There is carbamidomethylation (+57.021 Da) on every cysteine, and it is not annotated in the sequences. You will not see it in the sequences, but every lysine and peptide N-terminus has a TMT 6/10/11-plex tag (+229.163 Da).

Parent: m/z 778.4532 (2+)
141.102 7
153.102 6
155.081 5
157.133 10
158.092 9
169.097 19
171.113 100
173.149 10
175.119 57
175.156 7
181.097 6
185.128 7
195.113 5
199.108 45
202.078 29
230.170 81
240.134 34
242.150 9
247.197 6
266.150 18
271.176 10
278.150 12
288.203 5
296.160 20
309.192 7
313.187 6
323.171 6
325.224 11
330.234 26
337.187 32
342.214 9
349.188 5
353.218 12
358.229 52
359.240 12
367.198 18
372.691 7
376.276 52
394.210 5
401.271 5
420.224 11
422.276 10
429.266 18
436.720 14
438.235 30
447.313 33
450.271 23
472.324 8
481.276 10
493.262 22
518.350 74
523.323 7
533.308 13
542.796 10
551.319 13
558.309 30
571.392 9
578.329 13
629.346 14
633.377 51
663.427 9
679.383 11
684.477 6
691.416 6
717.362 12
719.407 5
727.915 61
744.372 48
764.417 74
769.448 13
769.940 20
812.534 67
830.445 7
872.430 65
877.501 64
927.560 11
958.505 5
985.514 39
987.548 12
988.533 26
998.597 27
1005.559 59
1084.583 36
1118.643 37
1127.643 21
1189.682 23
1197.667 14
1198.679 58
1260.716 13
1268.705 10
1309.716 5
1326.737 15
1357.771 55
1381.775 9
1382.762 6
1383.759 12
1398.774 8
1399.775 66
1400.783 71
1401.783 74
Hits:
- QAEADQIVIALR | 0.99
Formula: C65[13C]4H119N18[15N]O21
Calculated mass: 1554.8932 Da
Bonds covered: 11 of 11
Order taken from the database: none
Annotation: 158.092 (y1-NH3), 175.119 (y1), 230.170 (whole tag), 271.176 (y2-NH3), 288.203 (y2), 330.234 (a1), 342.214 (y3-NH3), 358.229 (b1), 359.240 (y3), 401.271 (a2), 429.266 (b2), 472.324 (y4), 558.309 (b3), 571.392 (y5), 629.346 (b4), 684.477 (y6), 744.372 (b5), 769.448 (p-H2O++), 769.940 (p-NH3++), 812.534 (y7), 872.430 (b6), 927.560 (y8), 985.514 (b7), 998.597 (y9), 1084.583 (b8), 1127.643 (y10), 1197.667 (b9), 1198.679 (y11), 1268.705 (b10)

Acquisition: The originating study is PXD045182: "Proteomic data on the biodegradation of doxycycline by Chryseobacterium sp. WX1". The sample was obtained from Chryseobacterium sp. P567. Enzyme: trypsin. Fragmentation by HCD; spectra measured on Orbitrap Exploris 480.